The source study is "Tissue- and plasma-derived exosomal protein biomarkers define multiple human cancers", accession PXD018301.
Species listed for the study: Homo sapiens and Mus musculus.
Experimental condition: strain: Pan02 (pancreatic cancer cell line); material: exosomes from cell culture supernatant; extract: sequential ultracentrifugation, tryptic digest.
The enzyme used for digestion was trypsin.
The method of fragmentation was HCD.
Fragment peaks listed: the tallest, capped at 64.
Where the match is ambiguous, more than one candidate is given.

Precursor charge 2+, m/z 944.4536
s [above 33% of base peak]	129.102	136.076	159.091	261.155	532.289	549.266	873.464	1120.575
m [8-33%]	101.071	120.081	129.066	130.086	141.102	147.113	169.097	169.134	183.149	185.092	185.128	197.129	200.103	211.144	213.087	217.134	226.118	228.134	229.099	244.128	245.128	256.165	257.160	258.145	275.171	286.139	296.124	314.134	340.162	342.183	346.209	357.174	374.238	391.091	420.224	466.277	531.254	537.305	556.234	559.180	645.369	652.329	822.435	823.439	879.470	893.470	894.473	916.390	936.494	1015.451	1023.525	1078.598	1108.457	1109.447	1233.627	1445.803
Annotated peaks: 147.113 = y1; 275.171 = y2; 346.209 = y3; 532.289 = y4; 645.369 = y5; 873.464 = y7; 197.129 = b2; 1015.451 = b10; 129.102 = y1-H2O; 130.086 = y1-NH3; 257.160 = y2-H2O; 258.145 = y2-NH3; 169.134 = a2; 226.118 = PAG internal; 340.162 = PAGN internal; 342.183 = LPM internal; 556.234 = PAGNTD internal; 101.071 = immonium Q; 159.091 = immonium W
Best match: VPAGNTDC[+57.0215]SLPMIWAQK 99%
PTMs: carbamidomethylation on C8 | Molecular formula: C82H130N22O25S2 | Precursor mass error: -4.9 ppm | Source protein: RNA-binding protein Ro60 (RO60, O08848) | Location: 440-456